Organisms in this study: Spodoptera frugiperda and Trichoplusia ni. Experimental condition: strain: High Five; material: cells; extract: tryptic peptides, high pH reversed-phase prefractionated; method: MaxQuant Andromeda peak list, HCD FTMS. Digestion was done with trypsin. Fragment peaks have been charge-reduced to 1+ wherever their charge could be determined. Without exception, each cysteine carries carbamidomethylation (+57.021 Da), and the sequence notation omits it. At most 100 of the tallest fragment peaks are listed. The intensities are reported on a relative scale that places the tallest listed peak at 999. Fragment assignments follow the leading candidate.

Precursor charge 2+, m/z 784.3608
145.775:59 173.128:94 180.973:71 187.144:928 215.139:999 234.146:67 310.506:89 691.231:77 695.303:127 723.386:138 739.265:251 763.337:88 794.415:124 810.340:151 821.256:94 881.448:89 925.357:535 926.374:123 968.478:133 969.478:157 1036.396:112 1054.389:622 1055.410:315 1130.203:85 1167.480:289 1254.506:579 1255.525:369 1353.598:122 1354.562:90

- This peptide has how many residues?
  14 residues.

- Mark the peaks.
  {"234.146": "y2+", "695.303": "y6+", "810.340": "y7+", "925.357": "y8+", "1054.389": "y9+", "1167.480": "y10+", "1254.506": "y11+", "1353.598": "y12+", "215.139": "b2+", "1036.396": "y9-H2O+", "187.144": "a2+"}

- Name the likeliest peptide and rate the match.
  1) TLVSIEN[+0.9840]DMQSDSK [0.99]

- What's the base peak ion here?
  The peak at m/z 215.139 is b2+: the first 2 residues (TL), charge 1+.

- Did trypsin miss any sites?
  There are none.